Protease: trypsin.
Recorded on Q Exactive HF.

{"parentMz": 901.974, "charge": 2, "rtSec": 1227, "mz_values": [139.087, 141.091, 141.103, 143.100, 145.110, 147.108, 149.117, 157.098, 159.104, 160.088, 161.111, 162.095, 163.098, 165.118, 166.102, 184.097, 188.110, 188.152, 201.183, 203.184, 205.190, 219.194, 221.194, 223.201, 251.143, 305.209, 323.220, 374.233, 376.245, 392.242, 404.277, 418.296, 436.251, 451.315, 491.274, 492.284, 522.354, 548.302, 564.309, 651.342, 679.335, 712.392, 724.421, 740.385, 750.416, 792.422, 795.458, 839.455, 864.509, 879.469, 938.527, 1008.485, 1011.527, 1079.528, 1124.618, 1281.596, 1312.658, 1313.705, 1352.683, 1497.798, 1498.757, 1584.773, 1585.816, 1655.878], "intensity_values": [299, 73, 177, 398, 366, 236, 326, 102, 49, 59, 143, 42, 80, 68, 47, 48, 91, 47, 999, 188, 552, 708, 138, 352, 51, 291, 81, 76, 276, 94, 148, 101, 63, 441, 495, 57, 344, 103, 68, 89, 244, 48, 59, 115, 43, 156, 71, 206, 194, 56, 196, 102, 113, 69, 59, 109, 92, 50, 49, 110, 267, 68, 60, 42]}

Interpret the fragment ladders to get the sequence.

The precursor has m/z 901.974 and charge 2+, which gives a neutral mass of 1801.933 Da.

Take water plus a proton (19.018) as the start and read the y series from the C-terminus:
y1 451.315: +432.297 = K(+304.21)
y2 522.354: +71.039 = A
y4 724.421: +202.067 = a gap that could be A + M, or C + V, or D + S
y5 795.458: +71.037 = A
y7 1011.527: +216.069 = a gap that could be D + T, or E + S
y8 1124.618: +113.091 = L/I
MH+ exceeds the last y ion by 678.32, corresponding to residues left unassigned

b ladder as read from the N-terminus, with a proton (1.007) as the base:
b1 376.245: +375.238 = A with the terminal +304.21
b2 491.274: +115.029 = D
b3 548.302: +57.028 = G
b4 679.335: +131.033 = M
b5 792.422: +113.087 = L/I
b6 879.469: +87.047 = S
b? 1281.596: +402.127 = residues left unassigned
What is left from the last b ion to MH+ less water: 503.33 = a gap that could be A + K(+304.21)

Across the two ladders, b 879.469 to the complement of y 795.458: 129.02 = E

Sequence with mass gaps: [+304.2054]-ADGMLSEA[202.067]AK[+304.2054]. Each L may be isoleucine.

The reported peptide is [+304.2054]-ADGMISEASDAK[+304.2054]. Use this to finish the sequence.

The gap of 202.067 is SD, calculated 202.059.
Its calculated mass is 1801.934 Da, and the precursor gives 1801.933.

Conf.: very high
Identified fragments: 305.21: intact tag; 376.25: b1; 451.32: y1; 491.27: b2; 522.35: y2; 548.30: b3; 651.34: a4; 679.34: b4; 724.42: y4; 792.42: b5; 795.46: y5; 879.47: b6; 1008.49: b7; 1011.53: y7; 1079.53: b8; 1124.62: y8; 1281.60: b10; 1312.66: y10